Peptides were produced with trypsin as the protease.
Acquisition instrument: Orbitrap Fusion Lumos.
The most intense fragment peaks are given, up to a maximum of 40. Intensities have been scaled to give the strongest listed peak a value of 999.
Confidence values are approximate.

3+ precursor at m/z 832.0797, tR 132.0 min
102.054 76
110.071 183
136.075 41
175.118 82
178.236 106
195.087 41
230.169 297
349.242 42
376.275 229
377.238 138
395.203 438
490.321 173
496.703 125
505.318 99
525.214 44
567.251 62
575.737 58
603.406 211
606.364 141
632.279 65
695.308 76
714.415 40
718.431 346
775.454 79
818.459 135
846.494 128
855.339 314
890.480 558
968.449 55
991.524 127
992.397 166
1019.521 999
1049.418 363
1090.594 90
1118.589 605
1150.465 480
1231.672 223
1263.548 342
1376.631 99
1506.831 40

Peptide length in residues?
Its length is 20 residues.

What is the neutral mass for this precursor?
2493.217 Da, i.e. (m/z − 1.00728) × 3.

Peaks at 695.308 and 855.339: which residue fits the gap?
Measured gap 160.031 versus residue mass 160.031: a match to cysteine (C) with carbamidomethylation.

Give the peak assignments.
Imm-E at 102.05, Imm-H at 110.07, Imm-Y at 136.08, y1 at 175.12, int(GH) at 195.09, tag ion at 230.17, a1 at 349.24, b1 at 377.24, y3 at 395.20, b2 at 490.32, y8 2+ at 496.70, y9 2+ at 525.21, y5 at 567.25, y10 2+ at 575.74, b3 at 603.41, y11 2+ at 632.28, y6 at 695.31, b4 at 718.43, b5 at 775.45, y7 at 855.34, b6 at 890.48, a7 at 991.52, y8 at 992.40, b7 at 1019.52, y9 at 1049.42, a8 at 1090.59, b8 at 1118.59, y10 at 1150.47, b9 at 1231.67, y11 at 1263.55, y12 at 1376.63

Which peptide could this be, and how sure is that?
  [+229.1629]-FLLDGDEVIITGHC[+57.0215]QGDGYR (99%)

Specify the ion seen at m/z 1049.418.
The peak at m/z 1049.418 belongs to y9, i.e. the last 9 residues (GHCQGDGYR), charge 1+.

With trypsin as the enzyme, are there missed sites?
None were missed.